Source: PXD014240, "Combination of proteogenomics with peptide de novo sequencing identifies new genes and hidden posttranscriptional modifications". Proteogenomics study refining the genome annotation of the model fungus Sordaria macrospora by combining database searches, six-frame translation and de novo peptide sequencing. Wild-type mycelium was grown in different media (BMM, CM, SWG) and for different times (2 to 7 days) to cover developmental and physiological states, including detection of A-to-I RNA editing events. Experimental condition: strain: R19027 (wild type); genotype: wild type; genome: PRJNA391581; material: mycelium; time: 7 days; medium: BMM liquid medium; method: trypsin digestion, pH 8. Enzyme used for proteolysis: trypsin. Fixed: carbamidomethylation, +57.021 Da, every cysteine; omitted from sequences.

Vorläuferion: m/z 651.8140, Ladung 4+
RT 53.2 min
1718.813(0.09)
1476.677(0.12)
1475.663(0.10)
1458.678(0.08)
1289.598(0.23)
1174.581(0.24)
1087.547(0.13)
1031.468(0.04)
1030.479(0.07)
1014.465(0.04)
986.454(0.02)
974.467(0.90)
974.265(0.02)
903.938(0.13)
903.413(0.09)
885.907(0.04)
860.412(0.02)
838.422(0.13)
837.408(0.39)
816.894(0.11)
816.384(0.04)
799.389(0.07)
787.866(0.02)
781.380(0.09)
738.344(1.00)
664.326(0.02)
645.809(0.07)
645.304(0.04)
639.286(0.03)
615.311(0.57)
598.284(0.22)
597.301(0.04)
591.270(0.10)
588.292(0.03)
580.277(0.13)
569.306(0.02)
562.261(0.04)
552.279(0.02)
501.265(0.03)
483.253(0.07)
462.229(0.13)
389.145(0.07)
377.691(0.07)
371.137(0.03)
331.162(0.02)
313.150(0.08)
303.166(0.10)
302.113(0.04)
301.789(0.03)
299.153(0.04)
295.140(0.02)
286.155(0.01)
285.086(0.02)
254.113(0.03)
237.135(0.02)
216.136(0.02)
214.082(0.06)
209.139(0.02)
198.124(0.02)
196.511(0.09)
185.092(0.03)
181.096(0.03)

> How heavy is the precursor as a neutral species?
Evaluating 4 × (m/z − 1.00728) gives 2603.227 Da.

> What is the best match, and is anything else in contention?
KSSPTNPSSSGVWDSIHVFEASER
Estimated probability: 99%
Other contenders: none in contention

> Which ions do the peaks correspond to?
internal-SP: 185.092
b2-18: 198.124
internal-HV-28: 209.139
b2: 216.136
internal-HV: 237.135
y2-18: 286.155
internal-PTN-18: 295.140
b6-18^2: 299.153
internal-WD: 302.113
b3: 303.166
internal-PTN: 313.150
internal-SSGV: 331.162
internal-WDS: 389.145
y4: 462.229
b5-18: 483.253
b5: 501.265
y5: 591.270
b6-18: 597.301
b6-17: 598.284
b6: 615.311
y11^2: 645.304
y6: 738.344
b8-18: 781.380
b8: 799.389
y14^2: 816.384
y7: 837.408
y16^2: 903.413
y8: 974.467
y18-18^2: 986.454
b11: 1030.479
y9: 1087.547
y10: 1174.581
y11: 1289.598
y12-17: 1458.678
y12: 1475.663
y12+i: 1476.677
y15: 1718.813

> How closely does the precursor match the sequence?
Using the theoretical m/z of 651.8136, one obtains an error of +0.6 ppm.

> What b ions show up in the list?
b2, b3, b5, b6, b8 and b11.